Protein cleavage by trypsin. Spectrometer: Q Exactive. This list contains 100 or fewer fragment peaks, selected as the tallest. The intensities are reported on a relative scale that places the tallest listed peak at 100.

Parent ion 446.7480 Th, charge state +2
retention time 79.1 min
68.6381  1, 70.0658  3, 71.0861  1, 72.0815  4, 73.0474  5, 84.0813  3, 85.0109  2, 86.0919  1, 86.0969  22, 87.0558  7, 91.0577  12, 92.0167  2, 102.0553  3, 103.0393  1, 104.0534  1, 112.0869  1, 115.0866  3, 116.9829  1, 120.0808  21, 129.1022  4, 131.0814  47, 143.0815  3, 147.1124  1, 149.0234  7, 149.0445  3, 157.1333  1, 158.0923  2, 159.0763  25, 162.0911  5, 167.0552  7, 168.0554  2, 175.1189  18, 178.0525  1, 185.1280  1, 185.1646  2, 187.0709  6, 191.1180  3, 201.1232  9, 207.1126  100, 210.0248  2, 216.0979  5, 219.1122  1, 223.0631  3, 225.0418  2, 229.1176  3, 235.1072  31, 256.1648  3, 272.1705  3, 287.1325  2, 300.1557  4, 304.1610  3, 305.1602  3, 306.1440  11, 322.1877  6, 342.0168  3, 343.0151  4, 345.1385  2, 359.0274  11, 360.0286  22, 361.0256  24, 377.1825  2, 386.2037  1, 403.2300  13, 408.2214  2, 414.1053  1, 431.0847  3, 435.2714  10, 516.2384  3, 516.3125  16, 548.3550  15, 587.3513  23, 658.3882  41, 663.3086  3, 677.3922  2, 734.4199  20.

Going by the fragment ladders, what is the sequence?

From precursor m/z 446.7480 and charge 2+, the neutral mass comes to 891.481 Da.

Reading the y ions from the C-terminus, with water plus a proton (19.018) as the start:
y1 175.1189: +156.1011 = R
y2 304.1610: +129.0421 = E
y3 403.2300: +99.0690 = V
y4 516.3125: +113.0825 = L/I
y5 587.3513: +71.0388 = A
y6 658.3882: +71.0369 = A
Last y -> MH+ (whole peptide): 234.10 = tentatively A + Y, or F + S, or H + P, order unknown

b series from the N-terminal end, starting value H+ (1.007):
b2 235.1072: +234.0999 = tentatively A + Y, or F + S, or H + P, order unknown
b3 306.1440: +71.0368 = A
b4 377.1825: +71.0385 = A

From these steps alone: [234.0999 Da]AALVER. L stands for leucine or isoleucine, which have the same mass.

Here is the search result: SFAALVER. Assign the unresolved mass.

234.0999 = SF (calculated 234.100)
Its calculated mass is 891.481 Da, and the precursor gives 891.481.

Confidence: confident
Explained peaks:
ion	m/z
Imm-V	72.0815
Imm-L/I	86.0969
Imm-E	102.0553
Imm-R-17	112.0869
int. AA-28	115.0866
Imm-F	120.0808
int. AA	143.0815
int. AL-28	157.1333
y1-17	158.0923
y1	175.1189
int. AL	185.1280
int. FA-28	191.1180
int. VE-28	201.1232
a2	207.1126
int. FA	219.1122
int. VE	229.1176
b2	235.1072
int. AAL	256.1648
y2-17	287.1325
y2	304.1610
b3	306.1440
b4	377.1825
y3-17	386.2037
y3	403.2300
y4	516.3125
y5	587.3513
y6	658.3882
Likely also present: SAGELIFR (2+, m/z 446.75): b2 159.0763, b3 216.0979, y2 322.1877, b4 345.1385, y3 435.2714, y4 548.3550, y6 734.4199